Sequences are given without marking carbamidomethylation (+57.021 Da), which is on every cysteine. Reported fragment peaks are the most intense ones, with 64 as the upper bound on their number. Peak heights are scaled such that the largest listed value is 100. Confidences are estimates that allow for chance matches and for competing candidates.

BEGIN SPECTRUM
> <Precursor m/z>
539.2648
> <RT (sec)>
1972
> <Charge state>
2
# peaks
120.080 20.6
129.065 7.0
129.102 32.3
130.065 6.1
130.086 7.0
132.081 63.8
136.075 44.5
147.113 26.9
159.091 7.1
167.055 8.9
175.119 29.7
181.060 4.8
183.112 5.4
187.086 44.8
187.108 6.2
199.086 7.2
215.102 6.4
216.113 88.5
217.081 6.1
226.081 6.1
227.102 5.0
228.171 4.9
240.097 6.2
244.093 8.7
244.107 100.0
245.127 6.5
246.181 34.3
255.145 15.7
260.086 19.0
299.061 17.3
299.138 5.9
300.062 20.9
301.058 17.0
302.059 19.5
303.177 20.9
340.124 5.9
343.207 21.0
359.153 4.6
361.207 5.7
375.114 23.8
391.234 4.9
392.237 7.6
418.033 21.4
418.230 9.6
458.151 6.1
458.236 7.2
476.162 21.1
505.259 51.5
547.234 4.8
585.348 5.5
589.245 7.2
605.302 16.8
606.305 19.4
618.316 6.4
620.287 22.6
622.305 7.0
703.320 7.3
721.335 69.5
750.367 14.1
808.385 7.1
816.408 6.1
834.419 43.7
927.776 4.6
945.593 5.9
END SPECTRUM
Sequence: GWLTDSGDVK
Assignment confidence: firm, 99%
Lower-ranked matches: none in contention
Theoretical neutral mass: 1076.5138 Da; Precursor error: +1.1 ppm; Share of listed intensity explained: 50%; Cleavages seen: 8 of 9; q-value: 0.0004; Precursor neutral mass: 1076.515 Da
Fragment ions:
* 244.107 = b2+
* 216.113 = a2+
* 721.335 = y7+
* 505.259 = y5+
* 834.419 = y8+
* 246.181 = y2+
* 129.102 = y1-H2O+
* 147.113 = y1+
* 375.114 = internal-DSGD
* 620.287 = y6+
* 260.086 = internal-DSG
* 418.230 = y4+
* 703.320 = y7-H2O+
* 458.236 = b4+
* 159.091 = immonium W
* 130.086 = y1-NH3+
* 215.102 = internal-DV
* 187.108 = internal-DV-CO
* 217.081 = internal-TD
* 816.408 = y8-H2O+
* 361.207 = y3+
* 228.171 = y2-H2O+
* 359.153 = internal-SGDV

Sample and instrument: The digestion used trypsin. Analysis was carried out on Orbitrap Fusion.